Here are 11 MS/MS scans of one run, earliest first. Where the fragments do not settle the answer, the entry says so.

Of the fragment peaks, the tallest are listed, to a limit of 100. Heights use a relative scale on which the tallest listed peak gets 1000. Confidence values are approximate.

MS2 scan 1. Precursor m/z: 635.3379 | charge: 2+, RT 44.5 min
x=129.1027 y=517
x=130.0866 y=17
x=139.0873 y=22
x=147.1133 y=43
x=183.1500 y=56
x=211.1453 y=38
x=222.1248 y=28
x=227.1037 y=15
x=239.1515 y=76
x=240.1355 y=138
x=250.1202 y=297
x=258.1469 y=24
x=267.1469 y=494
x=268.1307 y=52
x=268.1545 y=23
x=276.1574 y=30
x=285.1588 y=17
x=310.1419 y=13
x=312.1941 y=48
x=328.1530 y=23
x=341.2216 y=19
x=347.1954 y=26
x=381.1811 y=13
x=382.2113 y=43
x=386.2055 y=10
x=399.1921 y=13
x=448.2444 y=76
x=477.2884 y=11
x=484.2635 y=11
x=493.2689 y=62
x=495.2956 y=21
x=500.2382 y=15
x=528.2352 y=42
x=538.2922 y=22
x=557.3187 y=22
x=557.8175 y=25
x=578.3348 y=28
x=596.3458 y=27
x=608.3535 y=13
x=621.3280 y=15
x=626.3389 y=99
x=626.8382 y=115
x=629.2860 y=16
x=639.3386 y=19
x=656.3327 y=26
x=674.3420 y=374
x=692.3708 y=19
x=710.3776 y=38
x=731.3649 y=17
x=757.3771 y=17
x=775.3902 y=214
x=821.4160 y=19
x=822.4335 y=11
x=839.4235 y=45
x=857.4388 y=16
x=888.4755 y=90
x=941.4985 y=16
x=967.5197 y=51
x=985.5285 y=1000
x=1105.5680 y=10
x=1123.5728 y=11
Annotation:
| m/z | ion |
|---|---|
| 129.10 | y(1)-H2O |
| 130.09 | y(1)-NH3 |
| 147.11 | y(1) |
| 183.15 | internal PI-CO |
| 211.15 | internal PI |
| 227.10 | internal PE |
| 258.15 | y(2)-H2O |
| 267.15 | b(2)-H2O |
| 268.13 | b(2)-NH3 |
| 276.16 | y(2) |
| 285.16 | b(2) |
| 310.14 | internal TPE-H2O |
| 312.19 | internal PIT |
| 328.15 | internal TPE |
| 347.20 | y(3) |
| 382.21 | b(3) |
| 399.19 | internal PETA |
| 448.24 | y(4) |
| 477.29 | b(4)-H2O |
| 484.26 | y(9)-H2O^2 |
| 493.27 | y(9)^2 |
| 495.30 | b(4) |
| 528.24 | internal PETAE |
| 538.29 | internal PITPE |
| 557.32 | y(10)^2 |
| 557.82 | y(10)^2 M+1 |
| 578.33 | b(5)-H2O |
| 596.35 | b(5) |
| 626.34 | prec-H2O^2 |
| 626.84 | prec-H2O^2 M+1 |
| 639.34 | internal PITPET |
| 656.33 | y(6)-H2O |
| 674.34 | y(6) |
| 757.38 | y(7)-H2O |
| 775.39 | y(7) |
| 888.48 | y(8) |
| 967.52 | y(9)-H2O |
| 985.53 | y(9) |
| 1105.57 | b(10)-H2O |
| 1123.57 | b(10) |
Candidate peptides:
1. [+27.9949]-QKPITPETAEK, probability 90%
Error: +0.0 ppm
Cleavages seen: 9 of 10
Source protein: Cell division control protein 42 homolog (CDC42, P60953)
Position in protein: 134-144
Observed mass: 1268.661 Da

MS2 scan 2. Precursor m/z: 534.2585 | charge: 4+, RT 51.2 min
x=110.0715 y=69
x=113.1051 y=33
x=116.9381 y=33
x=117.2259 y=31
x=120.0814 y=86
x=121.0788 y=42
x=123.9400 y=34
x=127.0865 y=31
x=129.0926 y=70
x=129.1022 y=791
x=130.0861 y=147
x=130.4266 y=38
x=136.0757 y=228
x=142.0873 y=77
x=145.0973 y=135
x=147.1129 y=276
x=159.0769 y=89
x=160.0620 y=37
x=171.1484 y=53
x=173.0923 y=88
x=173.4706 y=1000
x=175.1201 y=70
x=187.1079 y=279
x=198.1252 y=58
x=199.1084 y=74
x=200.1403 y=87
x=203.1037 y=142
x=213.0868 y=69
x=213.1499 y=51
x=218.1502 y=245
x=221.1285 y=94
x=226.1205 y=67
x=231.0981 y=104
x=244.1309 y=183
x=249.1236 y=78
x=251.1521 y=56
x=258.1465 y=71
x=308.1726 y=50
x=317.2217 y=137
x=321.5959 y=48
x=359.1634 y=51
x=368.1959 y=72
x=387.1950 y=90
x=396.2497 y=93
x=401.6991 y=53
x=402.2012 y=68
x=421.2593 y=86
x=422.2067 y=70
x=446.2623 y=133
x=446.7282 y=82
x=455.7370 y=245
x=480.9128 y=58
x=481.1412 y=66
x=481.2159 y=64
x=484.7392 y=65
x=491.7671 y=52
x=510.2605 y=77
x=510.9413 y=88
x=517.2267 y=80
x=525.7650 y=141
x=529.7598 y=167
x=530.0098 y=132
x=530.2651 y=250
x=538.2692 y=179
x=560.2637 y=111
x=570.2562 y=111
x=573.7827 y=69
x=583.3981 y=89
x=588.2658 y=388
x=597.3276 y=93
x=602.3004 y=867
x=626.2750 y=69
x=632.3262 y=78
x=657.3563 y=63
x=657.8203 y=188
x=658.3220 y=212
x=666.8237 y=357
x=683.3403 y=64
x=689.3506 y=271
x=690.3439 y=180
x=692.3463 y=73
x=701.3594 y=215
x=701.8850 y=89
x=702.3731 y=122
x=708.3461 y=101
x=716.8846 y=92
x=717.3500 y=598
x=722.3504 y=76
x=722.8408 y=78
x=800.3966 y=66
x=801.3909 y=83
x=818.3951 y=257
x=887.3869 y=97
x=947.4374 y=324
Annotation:
| m/z | ion |
|---|---|
| 129.10 | y(1)-H2O |
| 130.09 | y(1)-NH3 |
| 147.11 | y(1) |
| 159.08 | internal SA |
| 200.14 | y(2)-H2O |
| 203.10 | internal TE-CO |
| 213.09 | internal TE-H2O |
| 218.15 | y(2) |
| 226.12 | b(2)-H2O |
| 231.10 | internal TE |
| 244.13 | b(2) |
| 258.15 | internal KE |
| 317.22 | y(3) |
| 401.70 | b(8)^2 |
| 446.26 | y(4) |
| 517.23 | b(5) |
| 529.76 | prec-H2O^4 |
| 530.01 | prec-NH3^4 |
| 530.27 | prec-NH3^4 M+1 |
| 538.27 | y(10)^2 |
| 570.26 | b(6)-H2O |
| 573.78 | y(11)^2 |
| 588.27 | b(6) |
| 602.30 | y(12)^2 |
| 632.33 | y(6) |
| 657.82 | y(13)-H2O^2 |
| 658.32 | y(13)-H2O^2 M+1 |
| 666.82 | y(13)^2 |
| 683.34 | b(7)-H2O |
| 689.35 | y(7) |
| 701.36 | b(7) |
| 708.35 | y(14)-H2O^2 |
| 717.35 | y(14)^2 |
| 800.40 | y(16)-H2O^2 |
| 818.40 | y(8) |
| 947.44 | y(9) |
Candidate peptides:
1. GK[+58.0055]EGSALTEGAKEEGGEEVAK, probability 75%
Observed mass: 2133.005 Da

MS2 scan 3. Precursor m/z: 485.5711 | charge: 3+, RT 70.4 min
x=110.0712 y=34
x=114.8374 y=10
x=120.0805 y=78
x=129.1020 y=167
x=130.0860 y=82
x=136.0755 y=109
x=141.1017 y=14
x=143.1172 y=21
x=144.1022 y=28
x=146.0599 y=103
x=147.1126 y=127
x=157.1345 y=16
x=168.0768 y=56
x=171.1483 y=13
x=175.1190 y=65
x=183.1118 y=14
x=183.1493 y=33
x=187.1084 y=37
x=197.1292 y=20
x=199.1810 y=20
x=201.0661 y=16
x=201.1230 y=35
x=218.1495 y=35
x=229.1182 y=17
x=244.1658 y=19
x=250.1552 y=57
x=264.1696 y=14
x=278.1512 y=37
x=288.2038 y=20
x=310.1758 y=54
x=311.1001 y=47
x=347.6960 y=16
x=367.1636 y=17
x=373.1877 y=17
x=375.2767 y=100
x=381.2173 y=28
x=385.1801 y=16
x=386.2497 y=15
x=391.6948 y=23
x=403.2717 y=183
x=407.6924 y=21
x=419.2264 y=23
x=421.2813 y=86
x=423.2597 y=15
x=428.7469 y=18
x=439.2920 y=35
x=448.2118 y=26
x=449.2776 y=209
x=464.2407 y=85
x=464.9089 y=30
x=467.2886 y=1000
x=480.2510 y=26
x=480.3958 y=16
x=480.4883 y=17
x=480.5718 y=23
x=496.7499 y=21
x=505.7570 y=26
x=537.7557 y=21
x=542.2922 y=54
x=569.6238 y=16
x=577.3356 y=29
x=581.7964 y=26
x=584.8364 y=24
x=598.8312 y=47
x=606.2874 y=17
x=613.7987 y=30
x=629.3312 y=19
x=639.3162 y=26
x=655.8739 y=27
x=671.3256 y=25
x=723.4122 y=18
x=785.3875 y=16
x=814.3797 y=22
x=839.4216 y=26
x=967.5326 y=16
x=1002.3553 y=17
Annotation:
| m/z | ion |
|---|---|
| 110.07 | Imm-H |
| 120.08 | Imm-F |
| 129.10 | y(1)-H2O |
| 130.09 | y(1)-NH3 |
| 136.08 | Imm-Y |
| 147.11 | y(1) |
| 201.12 | a(2) |
| 218.15 | y(2) |
| 229.12 | b(2) |
| 381.22 | y(3) |
| 407.69 | b(6)^2 |
| 464.24 | b(7)^2 |
| 537.76 | b(8)^2 |
| 577.34 | y(5)-CH4SO |
| 613.80 | y(9)^2 |
| 639.32 | y(10)-CH4SO^2 |
| 671.33 | y(10)^2 |
| 814.38 | b(6) |
Candidate peptides:
1. LDHK[+58.0055]FDLM[+15.9949]YAK, probability 70%
Observed mass: 1453.691 Da

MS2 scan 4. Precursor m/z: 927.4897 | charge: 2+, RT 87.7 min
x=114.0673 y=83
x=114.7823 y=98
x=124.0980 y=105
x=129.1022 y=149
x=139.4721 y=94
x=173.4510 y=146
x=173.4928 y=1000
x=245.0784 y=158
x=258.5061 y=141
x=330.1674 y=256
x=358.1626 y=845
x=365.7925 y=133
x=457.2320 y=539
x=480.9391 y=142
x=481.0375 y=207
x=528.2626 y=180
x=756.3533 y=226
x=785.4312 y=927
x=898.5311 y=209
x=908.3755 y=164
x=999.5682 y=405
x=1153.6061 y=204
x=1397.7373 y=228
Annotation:
| m/z | ion |
|---|---|
| 129.10 | y(1)-H2O |
| 245.08 | b(2) |
| 330.17 | a(3) |
| 358.16 | b(3) |
| 457.23 | b(4) |
| 528.26 | b(5) |
| 756.35 | b(7) |
| 785.43 | y(7) |
| 999.57 | y(9) |
| 1397.74 | y(13) |
Candidate peptides:
1. [+27.9949]-SELVANNVTLPAGEQRK, probability 40%
Observed mass: 1852.965 Da

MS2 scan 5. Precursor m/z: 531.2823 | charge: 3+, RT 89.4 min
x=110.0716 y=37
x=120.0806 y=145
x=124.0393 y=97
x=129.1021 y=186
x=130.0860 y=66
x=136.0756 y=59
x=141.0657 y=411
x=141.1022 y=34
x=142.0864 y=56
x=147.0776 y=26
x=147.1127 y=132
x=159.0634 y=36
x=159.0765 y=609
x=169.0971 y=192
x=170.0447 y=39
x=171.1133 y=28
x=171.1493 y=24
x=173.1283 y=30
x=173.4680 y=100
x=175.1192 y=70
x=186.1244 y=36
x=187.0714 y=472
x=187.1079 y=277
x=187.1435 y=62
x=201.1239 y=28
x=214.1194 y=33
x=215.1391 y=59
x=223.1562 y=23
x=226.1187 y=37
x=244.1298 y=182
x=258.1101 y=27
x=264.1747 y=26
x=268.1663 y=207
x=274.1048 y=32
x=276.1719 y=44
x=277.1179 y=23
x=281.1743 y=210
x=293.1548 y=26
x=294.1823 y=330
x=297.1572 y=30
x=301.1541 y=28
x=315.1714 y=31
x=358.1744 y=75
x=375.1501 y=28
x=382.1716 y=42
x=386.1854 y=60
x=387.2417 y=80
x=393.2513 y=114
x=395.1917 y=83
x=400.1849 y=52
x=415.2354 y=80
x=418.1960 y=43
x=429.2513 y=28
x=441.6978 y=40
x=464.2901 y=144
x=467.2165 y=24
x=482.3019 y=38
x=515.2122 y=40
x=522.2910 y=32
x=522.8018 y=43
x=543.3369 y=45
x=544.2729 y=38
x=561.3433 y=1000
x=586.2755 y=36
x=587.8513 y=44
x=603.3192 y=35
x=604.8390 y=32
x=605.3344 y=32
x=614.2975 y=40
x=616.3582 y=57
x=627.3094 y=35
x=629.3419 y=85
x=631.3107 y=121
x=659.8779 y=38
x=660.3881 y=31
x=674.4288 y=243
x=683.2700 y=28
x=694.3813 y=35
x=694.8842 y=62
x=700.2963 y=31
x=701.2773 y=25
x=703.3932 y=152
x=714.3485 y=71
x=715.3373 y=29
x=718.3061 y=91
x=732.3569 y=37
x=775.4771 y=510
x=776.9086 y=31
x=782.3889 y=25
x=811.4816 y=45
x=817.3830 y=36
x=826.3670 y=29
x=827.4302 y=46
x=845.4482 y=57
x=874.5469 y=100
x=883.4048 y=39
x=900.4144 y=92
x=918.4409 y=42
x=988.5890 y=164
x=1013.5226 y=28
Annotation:
| m/z | ion |
|---|---|
| 120.08 | Imm-F |
| 129.10 | y(1)-H2O |
| 130.09 | y(1)-NH3 |
| 141.10 | internal PA-CO |
| 147.11 | y(1) |
| 159.08 | a(2) |
| 169.10 | internal PA |
| 171.11 | internal AV |
| 173.13 | internal VT-CO |
| 186.12 | internal NV-CO |
| 187.07 | b(2) |
| 187.14 | internal TL-CO |
| 201.12 | internal VT |
| 214.12 | internal NV |
| 215.14 | internal TL |
| 244.13 | internal GK[+58.0055] |
| 268.17 | internal PAV |
| 274.10 | b(3) |
| 276.17 | y(2)-H2O |
| 281.17 | y(5)^2 |
| 294.18 | y(2) |
| 297.16 | internal NVT-H2O |
| 301.15 | internal K[+58.0055]N |
| 315.17 | internal NVT |
| 358.17 | internal GK[+58.0055]N |
| 393.25 | y(3) |
| 400.18 | b(8)-H2O^2 |
| 415.24 | internal PAVF |
| 418.20 | internal SSGK[+58.0055] |
| 464.29 | y(4) |
| 561.34 | y(5) |
| 587.85 | y(10)^2 |
| 616.36 | y(11)^2 |
| 659.88 | y(12)^2 |
| 674.43 | y(6) |
| 694.38 | y(13)-H2O^2 |
| 694.88 | y(13)-NH3^2 |
| 700.30 | b(7)-H2O |
| 701.28 | b(7)-NH3 |
| 703.39 | y(13)^2 |
| 718.31 | b(7) |
| 775.48 | y(7) |
| 817.38 | b(8) |
| 874.55 | y(8) |
| 900.41 | b(9)-H2O |
| 988.59 | y(9) |
Candidate peptides:
1. GESSGK[+58.0055]NVTLPAVFK, probability 75%
Observed mass: 1590.825 Da

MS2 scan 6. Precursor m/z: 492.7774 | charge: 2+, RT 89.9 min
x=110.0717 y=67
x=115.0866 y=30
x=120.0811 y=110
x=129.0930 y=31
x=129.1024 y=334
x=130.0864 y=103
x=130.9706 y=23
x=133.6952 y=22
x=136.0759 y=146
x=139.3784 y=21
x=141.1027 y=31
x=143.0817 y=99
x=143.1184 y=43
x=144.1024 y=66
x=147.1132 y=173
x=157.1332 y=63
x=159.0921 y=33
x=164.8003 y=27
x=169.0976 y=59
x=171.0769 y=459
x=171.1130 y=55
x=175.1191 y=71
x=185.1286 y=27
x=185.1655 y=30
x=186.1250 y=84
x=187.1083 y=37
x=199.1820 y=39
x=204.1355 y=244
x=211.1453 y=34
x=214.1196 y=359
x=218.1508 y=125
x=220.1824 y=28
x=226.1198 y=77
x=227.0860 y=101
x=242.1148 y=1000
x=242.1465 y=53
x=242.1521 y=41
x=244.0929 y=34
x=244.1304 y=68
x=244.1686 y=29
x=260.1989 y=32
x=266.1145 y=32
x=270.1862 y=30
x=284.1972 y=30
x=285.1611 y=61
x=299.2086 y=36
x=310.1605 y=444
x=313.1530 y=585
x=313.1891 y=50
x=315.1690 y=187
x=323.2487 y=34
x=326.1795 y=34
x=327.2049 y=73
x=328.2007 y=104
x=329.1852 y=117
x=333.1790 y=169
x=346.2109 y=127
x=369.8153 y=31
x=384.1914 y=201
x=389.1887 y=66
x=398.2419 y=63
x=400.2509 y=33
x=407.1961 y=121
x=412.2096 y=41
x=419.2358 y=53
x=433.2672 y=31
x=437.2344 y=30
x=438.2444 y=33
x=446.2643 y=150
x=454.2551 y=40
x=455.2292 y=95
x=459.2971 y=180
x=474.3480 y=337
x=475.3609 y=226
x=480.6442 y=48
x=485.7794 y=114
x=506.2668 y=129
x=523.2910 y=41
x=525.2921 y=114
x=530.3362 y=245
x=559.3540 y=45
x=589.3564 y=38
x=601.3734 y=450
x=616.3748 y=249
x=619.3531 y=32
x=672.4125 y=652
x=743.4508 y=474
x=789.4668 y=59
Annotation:
| m/z | ion |
|---|---|
| 129.10 | y(1)-H2O |
| 130.09 | y(1)-NH3 |
| 143.08 | a(2) |
| 147.11 | y(1) |
| 157.13 | internal AL-CO |
| 171.08 | b(2) |
| 185.13 | internal AL |
| 214.12 | a(3) |
| 218.15 | y(2) |
| 242.11 | b(3) |
| 242.15 | internal LQ |
| 285.16 | a(4) |
| 313.15 | b(4) |
| 313.19 | internal ALQ |
| 327.20 | internal AAAL |
| 328.20 | y(7)-NH3^2 |
| 329.19 | y(3)-NH3 |
| 346.21 | y(3) |
| 384.19 | b(5) |
| 455.23 | b(6) |
| 459.30 | y(4) |
| 530.34 | y(5) |
| 601.37 | y(6) |
| 672.41 | y(7) |
| 743.45 | y(8) |
Candidate peptides:
1. [+27.9949]-AAAAAAALQAK, probability 90%
Error: +0.3 ppm
Cleavages seen: 9 of 10
Source protein: Large ribosomal subunit protein uL4 (RPL4, P36578)
Position in protein: 354-364
Observed mass: 983.540 Da

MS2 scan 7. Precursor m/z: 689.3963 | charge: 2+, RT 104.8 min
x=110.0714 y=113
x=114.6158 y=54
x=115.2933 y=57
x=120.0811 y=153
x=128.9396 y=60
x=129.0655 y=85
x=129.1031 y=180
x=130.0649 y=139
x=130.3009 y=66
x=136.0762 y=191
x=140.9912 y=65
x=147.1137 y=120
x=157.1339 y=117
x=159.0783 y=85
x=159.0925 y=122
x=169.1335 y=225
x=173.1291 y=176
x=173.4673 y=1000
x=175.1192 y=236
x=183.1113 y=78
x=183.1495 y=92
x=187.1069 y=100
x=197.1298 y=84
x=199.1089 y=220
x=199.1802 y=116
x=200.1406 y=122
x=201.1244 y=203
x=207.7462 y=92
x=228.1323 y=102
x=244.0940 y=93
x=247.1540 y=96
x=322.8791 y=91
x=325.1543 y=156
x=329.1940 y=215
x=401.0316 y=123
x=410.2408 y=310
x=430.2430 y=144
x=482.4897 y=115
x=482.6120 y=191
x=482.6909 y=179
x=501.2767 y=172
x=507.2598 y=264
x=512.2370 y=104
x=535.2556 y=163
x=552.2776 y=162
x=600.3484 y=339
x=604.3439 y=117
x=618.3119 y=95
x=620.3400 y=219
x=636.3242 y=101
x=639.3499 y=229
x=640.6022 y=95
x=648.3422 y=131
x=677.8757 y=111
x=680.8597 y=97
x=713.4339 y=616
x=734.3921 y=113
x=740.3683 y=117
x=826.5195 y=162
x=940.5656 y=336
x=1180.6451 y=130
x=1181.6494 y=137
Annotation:
| m/z | ion |
|---|---|
| 175.12 | y(1) |
| 325.15 | b(4) |
| 329.19 | y(3) |
| 430.24 | y(4) |
| 501.28 | y(5) |
| 535.26 | b(6)-NH3 |
| 552.28 | b(6) |
| 600.35 | y(6) |
| 604.34 | y(12)^2 |
| 648.34 | b(7)-NH3 |
| 713.43 | y(7) |
| 826.52 | y(8) |
| 940.57 | y(9) |
Candidate peptides:
1. LGN[-17.0265]GINIIVATPGR, probability 70%
Observed mass: 1376.778 Da

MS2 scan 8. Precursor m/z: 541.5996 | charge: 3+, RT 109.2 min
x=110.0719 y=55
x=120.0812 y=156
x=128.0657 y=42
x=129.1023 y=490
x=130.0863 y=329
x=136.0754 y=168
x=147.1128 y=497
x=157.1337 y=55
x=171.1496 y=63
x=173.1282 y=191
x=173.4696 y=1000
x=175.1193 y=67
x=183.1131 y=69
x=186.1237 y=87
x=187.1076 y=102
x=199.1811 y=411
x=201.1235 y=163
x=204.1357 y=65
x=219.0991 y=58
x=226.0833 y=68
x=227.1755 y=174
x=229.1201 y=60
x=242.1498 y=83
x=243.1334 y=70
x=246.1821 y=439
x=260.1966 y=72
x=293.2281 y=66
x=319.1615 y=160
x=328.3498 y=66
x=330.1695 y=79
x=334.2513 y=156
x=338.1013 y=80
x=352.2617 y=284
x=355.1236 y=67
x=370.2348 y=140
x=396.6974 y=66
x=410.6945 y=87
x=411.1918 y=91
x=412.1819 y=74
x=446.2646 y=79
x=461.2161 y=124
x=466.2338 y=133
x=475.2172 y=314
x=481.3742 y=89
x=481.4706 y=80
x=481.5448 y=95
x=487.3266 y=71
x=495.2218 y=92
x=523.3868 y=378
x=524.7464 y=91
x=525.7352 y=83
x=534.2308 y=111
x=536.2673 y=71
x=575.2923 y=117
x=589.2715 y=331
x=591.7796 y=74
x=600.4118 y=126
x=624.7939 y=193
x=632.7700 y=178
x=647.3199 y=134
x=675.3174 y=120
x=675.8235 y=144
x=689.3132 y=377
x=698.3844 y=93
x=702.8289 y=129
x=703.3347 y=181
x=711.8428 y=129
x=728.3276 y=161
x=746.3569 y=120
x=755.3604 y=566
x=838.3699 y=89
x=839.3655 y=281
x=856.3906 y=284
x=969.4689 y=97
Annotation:
| m/z | ion |
|---|---|
| 129.10 | y(1)-H2O |
| 130.09 | y(1)-NH3 |
| 147.11 | y(1) |
| 173.13 | a(2) |
| 183.11 | b(2)-H2O |
| 201.12 | b(2) |
| 246.18 | y(2) |
| 330.17 | b(3) |
| 446.26 | y(4) |
| 534.23 | y(9)^2 |
| 575.29 | y(5) |
| 647.32 | y(11)^2 |
| 702.83 | y(12)-H2O^2 |
| 703.33 | y(12)-NH3^2 |
| 711.84 | y(12)^2 |
| 746.36 | y(13)-H2O^2 |
| 755.36 | y(13)^2 |
Candidate peptides:
1. LSELLPEEVEAEVK with a calcium ion in place of two protons (+37.947 Da); the site is not settled, probability 90%
Source protein: Nucleolar protein 58 (NOP58, Q9Y2X3)
Position in protein: 222-235
Observed mass: 1621.777 Da

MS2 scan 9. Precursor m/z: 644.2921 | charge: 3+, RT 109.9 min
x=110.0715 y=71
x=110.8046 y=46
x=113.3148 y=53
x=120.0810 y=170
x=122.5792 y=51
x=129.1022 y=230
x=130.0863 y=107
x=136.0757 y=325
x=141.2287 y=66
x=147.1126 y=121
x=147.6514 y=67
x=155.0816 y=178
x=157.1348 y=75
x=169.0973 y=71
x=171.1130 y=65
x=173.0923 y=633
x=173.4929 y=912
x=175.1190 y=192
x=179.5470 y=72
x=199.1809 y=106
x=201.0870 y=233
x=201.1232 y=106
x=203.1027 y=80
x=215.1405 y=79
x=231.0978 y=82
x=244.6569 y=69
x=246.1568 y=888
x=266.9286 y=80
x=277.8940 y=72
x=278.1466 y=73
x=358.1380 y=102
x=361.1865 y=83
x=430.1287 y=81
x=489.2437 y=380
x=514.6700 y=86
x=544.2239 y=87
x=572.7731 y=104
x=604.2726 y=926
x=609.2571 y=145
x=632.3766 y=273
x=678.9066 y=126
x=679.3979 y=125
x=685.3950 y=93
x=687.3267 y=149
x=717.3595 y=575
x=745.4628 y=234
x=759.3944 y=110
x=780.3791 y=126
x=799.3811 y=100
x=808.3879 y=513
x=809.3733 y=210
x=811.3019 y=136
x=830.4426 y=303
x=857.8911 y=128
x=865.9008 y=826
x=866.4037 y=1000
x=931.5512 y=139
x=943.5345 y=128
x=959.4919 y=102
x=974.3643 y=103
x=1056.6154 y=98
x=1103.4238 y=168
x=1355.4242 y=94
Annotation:
| m/z | ion |
|---|---|
| 136.08 | Imm-Y |
| 173.09 | a(2) |
| 175.12 | y(1) |
| 201.09 | b(2) |
| 246.16 | y(2) |
| 361.19 | y(3) |
| 489.24 | y(4) |
| 572.77 | y(9)^2 |
| 604.27 | y(5) |
| 717.36 | y(6) |
| 799.38 | y(14)-H2O^2 |
| 808.39 | y(14)^2 |
| 830.44 | y(7) |
| 865.90 | y(15)^2 |
| 866.40 | y(15)^2 M+1 |
Candidate peptides:
1. AEDGSVIDYELIDQDAR plus a sodium ion in place of a proton (+21.982 Da), site not determined, probability 90%
Source protein: Annexin A2 (ANXA2, P07355)
Position in protein: 180-196
Observed mass: 1929.854 Da

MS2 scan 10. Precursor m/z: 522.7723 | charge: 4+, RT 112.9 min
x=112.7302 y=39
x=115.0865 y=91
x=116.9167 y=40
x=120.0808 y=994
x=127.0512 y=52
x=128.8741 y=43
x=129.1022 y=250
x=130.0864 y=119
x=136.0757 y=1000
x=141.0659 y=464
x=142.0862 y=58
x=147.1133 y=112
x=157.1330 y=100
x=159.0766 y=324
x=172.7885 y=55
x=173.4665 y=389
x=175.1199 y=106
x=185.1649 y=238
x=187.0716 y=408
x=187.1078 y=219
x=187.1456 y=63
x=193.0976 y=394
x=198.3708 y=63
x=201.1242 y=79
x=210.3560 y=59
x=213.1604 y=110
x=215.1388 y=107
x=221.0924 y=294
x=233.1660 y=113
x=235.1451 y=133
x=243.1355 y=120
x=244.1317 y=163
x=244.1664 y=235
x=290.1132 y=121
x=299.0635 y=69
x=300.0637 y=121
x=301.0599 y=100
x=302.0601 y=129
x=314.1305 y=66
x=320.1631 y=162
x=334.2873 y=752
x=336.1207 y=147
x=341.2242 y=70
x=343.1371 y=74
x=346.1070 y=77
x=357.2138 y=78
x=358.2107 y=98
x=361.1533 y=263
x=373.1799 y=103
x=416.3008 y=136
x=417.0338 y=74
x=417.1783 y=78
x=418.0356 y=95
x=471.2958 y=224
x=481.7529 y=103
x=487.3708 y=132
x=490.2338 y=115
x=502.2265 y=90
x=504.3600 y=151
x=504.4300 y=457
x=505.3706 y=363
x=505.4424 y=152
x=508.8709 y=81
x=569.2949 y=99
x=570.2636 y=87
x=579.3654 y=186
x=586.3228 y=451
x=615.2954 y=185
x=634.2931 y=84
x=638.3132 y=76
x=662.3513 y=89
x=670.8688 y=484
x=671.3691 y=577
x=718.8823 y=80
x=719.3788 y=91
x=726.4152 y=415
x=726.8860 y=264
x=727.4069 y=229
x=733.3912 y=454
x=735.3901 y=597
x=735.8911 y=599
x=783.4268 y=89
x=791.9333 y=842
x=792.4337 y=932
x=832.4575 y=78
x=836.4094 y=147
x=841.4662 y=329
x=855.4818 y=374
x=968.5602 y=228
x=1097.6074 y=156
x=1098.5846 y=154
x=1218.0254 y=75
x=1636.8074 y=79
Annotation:
| m/z | ion |
|---|---|
| 120.08 | Imm-F |
| 129.10 | y(1)-H2O |
| 130.09 | y(1)-NH3 |
| 136.08 | Imm-Y |
| 147.11 | y(1) |
| 159.08 | a(2) |
| 187.07 | b(2) |
| 320.16 | internal GYV |
| 336.12 | internal DGY |
| 416.30 | y(3) |
| 579.37 | y(4) |
| 662.35 | y(10)-NH3^2 |
| 670.87 | y(10)^2 |
| 671.37 | y(10)^2 M+1 |
| 735.39 | y(11)^2 |
| 735.89 | y(11)^2 M+1 |
| 783.43 | y(12)-NH3^2 |
| 791.93 | y(12)^2 |
| 792.43 | y(12)^2 M+1 |
| 832.46 | y(13)-H2O^2 |
| 841.47 | y(13)^2 |
| 855.48 | y(6) |
| 968.56 | y(7) |
| 1097.61 | y(8) |
Candidate peptides:
1. ADGYVLEGK[+58.0055]ELEFYLRK, probability 75%
Observed mass: 2087.060 Da

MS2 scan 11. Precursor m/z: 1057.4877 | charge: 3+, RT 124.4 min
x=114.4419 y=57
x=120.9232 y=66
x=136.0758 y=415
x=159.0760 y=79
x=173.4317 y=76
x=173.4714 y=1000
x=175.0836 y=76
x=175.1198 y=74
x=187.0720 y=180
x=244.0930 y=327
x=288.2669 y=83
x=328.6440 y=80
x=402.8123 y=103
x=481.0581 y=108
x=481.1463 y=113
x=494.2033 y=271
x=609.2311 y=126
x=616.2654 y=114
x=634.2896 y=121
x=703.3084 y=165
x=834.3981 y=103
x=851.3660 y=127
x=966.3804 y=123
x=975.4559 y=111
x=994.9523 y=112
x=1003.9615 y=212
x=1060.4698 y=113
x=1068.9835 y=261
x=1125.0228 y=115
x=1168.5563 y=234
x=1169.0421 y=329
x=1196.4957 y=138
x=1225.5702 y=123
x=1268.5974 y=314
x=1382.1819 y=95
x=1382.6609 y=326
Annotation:
| m/z | ion |
|---|---|
| 136.08 | Imm-Y |
| 159.08 | a(2) |
| 175.12 | y(1) |
| 187.07 | b(2) |
| 244.09 | b(3) |
| 494.20 | y(4) |
| 609.23 | y(5) |
| 616.27 | b(7)-H2O |
| 634.29 | b(7) |
| 703.31 | b(8)-H2O |
| 834.40 | b(9) |
| 851.37 | y(7) |
| 966.38 | y(8) |
| 975.46 | y(17)^2 |
| 994.95 | y(18)-H2O^2 |
| 1003.96 | y(18)^2 |
| 1125.02 | y(20)^2 |
| 1168.56 | y(21)^2 |
| 1196.50 | y(10) |
| 1268.60 | y(23)^2 |
| 1382.18 | y(26)^2 |
Candidate peptides:
1. DAGYGGLSLSIEGPSKVDINTEDLEDGTC[+58.0055]R with an M+1 precursor, probability 90%
Cleavages seen: 14 of 29
Source protein: Filamin-A (FLNA, P21333)
Position in protein: 2074-2103
Observed mass: 3169.441 Da (M+1 peak)

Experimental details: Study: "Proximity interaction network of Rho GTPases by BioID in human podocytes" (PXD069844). The sample was prepared from Homo sapiens. Experimental condition: material: immortalized podocytes, streptavidin pulldown; treatment: BioID bait Cdc42; genotype: wild type. The proteins underwent trypsin digestion. The mass spectrometer used for acquisition was Orbitrap Fusion.